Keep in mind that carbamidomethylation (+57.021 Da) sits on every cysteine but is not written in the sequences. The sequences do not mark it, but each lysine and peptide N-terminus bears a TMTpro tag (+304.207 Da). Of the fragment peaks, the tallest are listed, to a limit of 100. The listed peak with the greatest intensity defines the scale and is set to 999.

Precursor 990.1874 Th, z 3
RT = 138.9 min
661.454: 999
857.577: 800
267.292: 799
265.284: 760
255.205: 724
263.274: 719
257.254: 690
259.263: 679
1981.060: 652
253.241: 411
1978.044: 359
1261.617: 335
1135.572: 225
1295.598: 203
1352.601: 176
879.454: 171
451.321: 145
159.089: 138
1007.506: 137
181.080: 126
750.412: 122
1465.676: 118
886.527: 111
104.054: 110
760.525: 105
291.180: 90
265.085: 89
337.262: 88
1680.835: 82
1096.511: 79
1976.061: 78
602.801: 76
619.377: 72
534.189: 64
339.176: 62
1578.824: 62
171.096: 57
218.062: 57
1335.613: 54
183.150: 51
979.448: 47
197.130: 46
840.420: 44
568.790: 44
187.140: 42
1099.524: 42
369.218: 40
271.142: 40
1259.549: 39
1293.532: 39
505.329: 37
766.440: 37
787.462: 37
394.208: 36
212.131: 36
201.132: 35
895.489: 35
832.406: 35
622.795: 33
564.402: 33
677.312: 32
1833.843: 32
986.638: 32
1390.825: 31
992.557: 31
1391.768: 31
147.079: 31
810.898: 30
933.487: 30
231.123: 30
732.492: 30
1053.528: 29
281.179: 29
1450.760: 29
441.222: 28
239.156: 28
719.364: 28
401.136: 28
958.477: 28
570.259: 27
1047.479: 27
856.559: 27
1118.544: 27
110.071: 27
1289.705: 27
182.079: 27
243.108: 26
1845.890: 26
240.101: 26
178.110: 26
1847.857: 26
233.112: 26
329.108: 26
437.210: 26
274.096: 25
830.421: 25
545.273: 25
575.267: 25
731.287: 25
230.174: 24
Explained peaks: 451.321 y(1) +K; 564.402 y(2) +L; 661.454 y(3) +P; 760.525 y(4) +V; 857.577 y(5) +P; 1289.705 y(9); 505.329 b(2) +TV; 619.377 b(3) +N; 750.412 b(4) +M; 879.454 b(5) +E; 1007.506 b(6) +Q; 1135.572 b(7) +Q; 1295.598 b(8) +C; 1118.544 b(7)-NH3; 104.054 imm(M)
Leading candidate: TVNMEQQCGLITGDMEPVPLK (confidence 99%)
Modified residues: only the fixed ones | Elemental formula: C115[13C]14H216N28[15N]4O40S3 | Precursor error: +1.3 ppm | Backbone bonds with an ion: 13 of 20 | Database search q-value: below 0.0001 | Protein's organism: Cricetulus griseus | Residues whose order the peaks leave open: T1-V2, G9-T12, G13-E16

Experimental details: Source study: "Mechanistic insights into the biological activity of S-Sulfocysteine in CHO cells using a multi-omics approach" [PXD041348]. Derived from Cricetulus griseus. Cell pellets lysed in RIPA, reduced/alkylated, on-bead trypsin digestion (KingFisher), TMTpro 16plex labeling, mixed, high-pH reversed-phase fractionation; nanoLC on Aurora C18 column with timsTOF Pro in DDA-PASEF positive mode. Conditions of this sample: run type: fraction series; strain: CHO-K1 GS; material: cells; extract: tryptic peptides, high pH reversed-phase fraction; fraction: fraction 3. The protein sample was treated with trypsin for digestion. Mass spectrometer used: timsTOF Pro.